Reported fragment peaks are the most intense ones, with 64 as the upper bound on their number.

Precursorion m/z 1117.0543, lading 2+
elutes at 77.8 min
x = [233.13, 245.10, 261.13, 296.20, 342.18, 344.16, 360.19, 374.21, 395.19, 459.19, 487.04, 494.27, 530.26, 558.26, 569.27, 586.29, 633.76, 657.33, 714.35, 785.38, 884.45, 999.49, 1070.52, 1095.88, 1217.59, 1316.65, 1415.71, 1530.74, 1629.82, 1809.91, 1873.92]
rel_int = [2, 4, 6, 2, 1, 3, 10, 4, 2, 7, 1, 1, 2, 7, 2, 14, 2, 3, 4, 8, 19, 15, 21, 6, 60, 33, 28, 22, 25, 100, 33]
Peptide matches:
- M(ox)LVPM(ox)VDVVFADVAQPDQAR - 0.99
Formula: C97H157N25O31S2
Explained intensity: 97%
Protein: rRNA 2'-O-methyltransferase fibrillarin (CHLRE_02g077300v5, A8IA86)
Position in protein: 219-238
Organism: Chlamydomonas reinhardtii
Measured neutral mass: 2232.094 Da
Residues whose order the peaks leave open: M1-L2, P4-M5, P16-D17, Q18-R20
Assigned peaks: y3 +QAR 374.21 | y5 +PD 586.29 | y6 +Q 714.35 | y7 +A 785.38 | y8 +V 884.45 | y9 +D 999.49 | y10 +A 1070.52 | y11 +F 1217.59 | y12 +V 1316.65 | y13 +V 1415.71 | y14 +D 1530.74 | y15 +V 1629.82 | y17 +PM(ox) 1873.92 | b2 +M(ox)L 261.13 | b3 +V 360.19 | y5-NH3 569.27 | y17-CH4SO 1809.91 | b3-CH4SO 296.20 | b3-H2O 342.18 | a2 233.13 | internal-PM(ox) 245.10 | internal-VPM(ox) 344.16 | internal-PM(ox)VD 459.19 | internal-PM(ox)VDV 558.26 | internal-PM(ox)VDVV 657.33

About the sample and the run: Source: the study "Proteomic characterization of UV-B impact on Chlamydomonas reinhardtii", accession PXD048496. The analysed material came from Chlamydomonas reinhardtii. The sample: material: cells, membrane-enriched pellet; treatment: control (UV-B blocked); time: 16 h; medium: High Salt Medium. Digestion of the proteins employed trypsin. Acquisition instrument: Q Exactive HF.